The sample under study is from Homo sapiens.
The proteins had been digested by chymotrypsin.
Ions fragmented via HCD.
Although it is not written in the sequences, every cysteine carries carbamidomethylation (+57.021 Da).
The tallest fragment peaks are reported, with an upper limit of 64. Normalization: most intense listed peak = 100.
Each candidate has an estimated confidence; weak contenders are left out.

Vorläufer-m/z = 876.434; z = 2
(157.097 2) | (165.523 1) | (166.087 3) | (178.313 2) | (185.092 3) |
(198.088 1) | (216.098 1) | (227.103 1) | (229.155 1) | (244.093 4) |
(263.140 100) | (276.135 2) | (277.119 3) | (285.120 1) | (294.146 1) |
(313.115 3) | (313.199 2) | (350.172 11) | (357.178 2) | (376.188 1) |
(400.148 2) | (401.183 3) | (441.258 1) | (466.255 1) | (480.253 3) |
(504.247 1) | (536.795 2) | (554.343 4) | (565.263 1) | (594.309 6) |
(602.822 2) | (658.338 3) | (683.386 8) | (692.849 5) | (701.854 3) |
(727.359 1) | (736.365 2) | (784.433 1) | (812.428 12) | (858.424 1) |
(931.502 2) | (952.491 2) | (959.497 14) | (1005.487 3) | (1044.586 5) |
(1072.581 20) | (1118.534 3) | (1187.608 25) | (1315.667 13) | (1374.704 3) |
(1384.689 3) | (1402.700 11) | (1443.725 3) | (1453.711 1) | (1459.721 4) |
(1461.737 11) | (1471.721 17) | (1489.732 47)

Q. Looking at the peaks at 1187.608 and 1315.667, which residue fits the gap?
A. The difference is 128.059, which corresponds to glutamine (Q), residue mass 128.059.

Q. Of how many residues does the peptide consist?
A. Peptide length = 15 residues.

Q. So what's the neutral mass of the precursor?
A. Multiplying (m/z − 1.00728) by 2 gives a neutral mass of 1750.853 Da.

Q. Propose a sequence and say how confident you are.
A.
1. VGRQLEEFLN(+0.98)QSSPF | 0.99

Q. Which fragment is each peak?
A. 157.097 b2, 166.087 y1, 185.092 internal SP, 198.088 internal QS-H2O, 216.098 internal QS, 244.093 internal N(+0.98)Q, 263.140 y2, 277.119 internal EF, 313.199 b3, 350.172 y3, 357.178 internal LN(+0.98)Q, 376.188 internal FLN(+0.98), 441.258 b4, 480.253 b8++, 504.247 internal FLN(+0.98)Q, 536.795 b9++, 554.343 b5, 565.263 y5, 594.309 b10++, 658.338 b11++, 683.386 b6, 692.849 b12-H2O++, 701.854 b12++, 736.365 b13-H2O++, 784.433 a7, 812.428 b7, 931.502 a8, 959.497 b8, 1044.586 a9, 1072.581 b9, 1187.608 b10, 1315.667 b11, 1374.704 a12, 1384.689 b12-H2O, 1402.700 b12, 1461.737 a13, 1471.721 b13-H2O, 1489.732 b13